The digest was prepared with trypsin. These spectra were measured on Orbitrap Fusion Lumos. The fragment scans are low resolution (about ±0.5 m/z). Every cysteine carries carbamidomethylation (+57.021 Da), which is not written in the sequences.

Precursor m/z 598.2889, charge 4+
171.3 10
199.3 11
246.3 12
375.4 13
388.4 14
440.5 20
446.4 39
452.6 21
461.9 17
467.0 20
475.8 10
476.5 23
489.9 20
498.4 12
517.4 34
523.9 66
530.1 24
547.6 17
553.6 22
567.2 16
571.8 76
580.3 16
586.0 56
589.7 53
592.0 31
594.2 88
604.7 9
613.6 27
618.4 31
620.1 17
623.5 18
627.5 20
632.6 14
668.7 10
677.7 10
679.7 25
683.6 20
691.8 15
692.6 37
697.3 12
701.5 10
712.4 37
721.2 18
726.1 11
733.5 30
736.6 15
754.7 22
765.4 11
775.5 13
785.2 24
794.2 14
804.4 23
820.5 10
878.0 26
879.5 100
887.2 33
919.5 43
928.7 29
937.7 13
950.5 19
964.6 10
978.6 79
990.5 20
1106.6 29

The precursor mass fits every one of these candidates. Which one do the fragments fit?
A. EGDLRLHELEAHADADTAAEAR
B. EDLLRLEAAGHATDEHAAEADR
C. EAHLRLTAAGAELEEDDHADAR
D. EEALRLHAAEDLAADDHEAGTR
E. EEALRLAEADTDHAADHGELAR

A fits best. Compare the matched b and y ions: 24 for A, 9 for B, 9 for C, 6 for D and 6 for E.

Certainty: 0.99
Fragment assignments: 246.3: y2 | 375.4: y3 | 446.4: y4 | 475.8: b8^2 | 517.4: y5 | 592.0: b16^3 | 594.2: p-18^4 | 618.4: y6 | 623.5: b11-18^2 | 632.6: b11^2 | 721.2: y14^2 | 733.5: y7 | 736.6: b13^2 | 754.7: y21^3 | 794.2: b14^2 | 804.4: y8 | 820.5: b15-18^2 | 878.0: b16-18^2 | 887.2: b16^2 | 919.5: y9 | 928.7: b17-18^2 | 937.7: b17^2 | 950.5: b8 | 990.5: y10